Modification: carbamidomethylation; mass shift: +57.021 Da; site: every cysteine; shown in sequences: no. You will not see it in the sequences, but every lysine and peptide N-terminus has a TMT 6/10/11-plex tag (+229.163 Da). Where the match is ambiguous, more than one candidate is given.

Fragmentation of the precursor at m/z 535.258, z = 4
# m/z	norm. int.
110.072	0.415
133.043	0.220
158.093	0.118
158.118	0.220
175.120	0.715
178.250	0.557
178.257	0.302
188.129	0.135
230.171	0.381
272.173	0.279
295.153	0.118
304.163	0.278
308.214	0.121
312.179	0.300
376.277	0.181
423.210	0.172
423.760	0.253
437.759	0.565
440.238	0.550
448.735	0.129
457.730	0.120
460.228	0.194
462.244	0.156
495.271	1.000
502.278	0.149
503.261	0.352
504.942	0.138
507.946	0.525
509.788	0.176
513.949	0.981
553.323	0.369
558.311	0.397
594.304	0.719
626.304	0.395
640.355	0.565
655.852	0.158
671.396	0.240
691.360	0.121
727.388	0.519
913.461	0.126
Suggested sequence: DDGKDM(ox)DCSSLQHR
How sure: 99%
PTMs: oxidation on M6
Chemical formula: C79[13C]8H142N24[15N]2O32S2
Calculated mass: 2136.9934 Da
Source protein: ABC transporter related (Dhaf_0341, B8G1N5)
Protein positions: 333-346
Species: Desulfitobacterium hafniense
Order taken from the database: D1-D2, G3-K4, M6-D7
Marked peaks: imm H at 110.07; imm C(cam) at 133.04; y1-NH3+ at 158.09; y1+ at 175.12; intact tag at 230.17; y2-NH3+ at 295.15; y2+ at 312.18; y3-NH3+ at 423.21; b4++ at 437.76; y3+ at 440.24; b2+ at 460.23; b5++ at 495.27; y4+ at 553.32; b7++ at 626.30; y5+ at 640.36; y6+ at 727.39

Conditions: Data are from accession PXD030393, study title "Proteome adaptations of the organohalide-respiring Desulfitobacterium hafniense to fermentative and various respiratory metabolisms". Source organism: Desulfitobacterium hafniense DCB-2. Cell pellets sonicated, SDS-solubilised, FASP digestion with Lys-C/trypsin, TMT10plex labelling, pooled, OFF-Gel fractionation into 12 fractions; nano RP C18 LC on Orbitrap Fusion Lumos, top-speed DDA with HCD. Sample conditions: strain: DCB-2; material: cells; extract: OFF-Gel peptide fraction; fraction: 02. The digest was prepared with trypsin. Instrument: Orbitrap Fusion Lumos (fragmentation by HCD).